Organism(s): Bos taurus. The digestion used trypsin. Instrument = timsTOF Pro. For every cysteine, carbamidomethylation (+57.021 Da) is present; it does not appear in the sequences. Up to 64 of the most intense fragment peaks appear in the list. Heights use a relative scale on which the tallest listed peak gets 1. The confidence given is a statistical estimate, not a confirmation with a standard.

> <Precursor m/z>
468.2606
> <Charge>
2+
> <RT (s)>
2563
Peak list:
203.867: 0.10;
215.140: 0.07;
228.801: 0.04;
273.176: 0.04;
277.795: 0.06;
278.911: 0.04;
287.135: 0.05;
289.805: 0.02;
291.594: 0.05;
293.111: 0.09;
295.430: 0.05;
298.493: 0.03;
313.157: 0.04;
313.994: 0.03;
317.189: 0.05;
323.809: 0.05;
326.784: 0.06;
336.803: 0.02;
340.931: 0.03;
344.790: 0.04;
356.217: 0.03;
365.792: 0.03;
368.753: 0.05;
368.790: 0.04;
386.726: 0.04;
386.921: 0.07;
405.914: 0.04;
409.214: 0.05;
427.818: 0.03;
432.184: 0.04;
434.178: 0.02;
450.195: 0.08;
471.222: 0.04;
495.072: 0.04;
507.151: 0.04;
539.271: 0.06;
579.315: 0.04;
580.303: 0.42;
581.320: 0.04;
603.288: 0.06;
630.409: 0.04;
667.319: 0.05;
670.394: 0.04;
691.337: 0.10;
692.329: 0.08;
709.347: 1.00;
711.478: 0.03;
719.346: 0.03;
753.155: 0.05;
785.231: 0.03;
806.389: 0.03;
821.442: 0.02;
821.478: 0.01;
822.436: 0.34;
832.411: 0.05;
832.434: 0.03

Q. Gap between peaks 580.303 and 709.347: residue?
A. The difference is 129.044, which corresponds to glutamate (E), residue mass 129.043.

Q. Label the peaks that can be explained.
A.
m/z 580.303: y4
m/z 709.347: y5
m/z 822.436: y6
m/z 356.217: b3
m/z 287.135: y2-NH3
m/z 450.195: y3-NH3
m/z 691.337: y5-H2O
m/z 692.329: y5-NH3
m/z 293.111: internal-YE

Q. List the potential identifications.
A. LLELYER
Confidence: 0.85

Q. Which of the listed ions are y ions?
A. y4, y5 and y6.

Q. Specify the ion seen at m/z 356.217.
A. The peak at m/z 356.217 is assigned to b3, which represents the first 3 residues (LLE), charge 1+.